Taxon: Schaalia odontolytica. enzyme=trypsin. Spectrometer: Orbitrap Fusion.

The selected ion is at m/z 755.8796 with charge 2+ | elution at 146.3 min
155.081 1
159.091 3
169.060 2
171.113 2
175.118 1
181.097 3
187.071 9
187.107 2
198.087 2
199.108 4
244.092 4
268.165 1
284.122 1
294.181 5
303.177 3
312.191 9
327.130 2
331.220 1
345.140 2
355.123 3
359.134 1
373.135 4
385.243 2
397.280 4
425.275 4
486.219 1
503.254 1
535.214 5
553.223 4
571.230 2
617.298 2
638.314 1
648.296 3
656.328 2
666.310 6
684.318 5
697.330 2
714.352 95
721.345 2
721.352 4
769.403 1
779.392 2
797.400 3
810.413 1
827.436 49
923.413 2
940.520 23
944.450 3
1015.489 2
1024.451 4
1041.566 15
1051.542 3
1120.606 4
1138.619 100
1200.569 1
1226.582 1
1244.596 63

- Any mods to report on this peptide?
  Modifications to report: none.

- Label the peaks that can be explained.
  b2-H2O = 169.060, int. PT-CO = 171.113, y1 = 175.118, int. PT-H2O = 181.097, b2 = 187.071, int. PT = 199.108, b3 = 244.092, int. GEP = 284.122, int. PTI-H2O = 294.181, y3 = 303.177, int. PTI = 312.191, a4 = 345.140, b4-H2O = 355.123, b4 = 373.135, int. PTII = 425.275, y5 = 503.254, b6-H2O = 553.223, b6 = 571.230, y6 = 617.298, a7 = 656.328, b7-H2O = 666.310, b7 = 684.318, y7-NH3 = 697.330, y7 = 714.352, a8 = 769.403, b8-H2O = 779.392, b8 = 797.400, y8-NH3 = 810.413, y8 = 827.436, y9 = 940.520, y10 = 1041.566, y11-H2O = 1120.606, y11 = 1138.619

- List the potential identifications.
  EGGEPTIIPNAEGAR
Est. probability: 0.99

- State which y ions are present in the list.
  y1, y3, y5, y6, y7, y8, y9, y10 and y11.

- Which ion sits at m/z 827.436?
  Ion y8 is the peak at m/z 827.436: the last 8 residues (IPNAEGAR), charge 1+.

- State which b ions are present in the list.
  b2, b3, b4, b6, b7 and b8.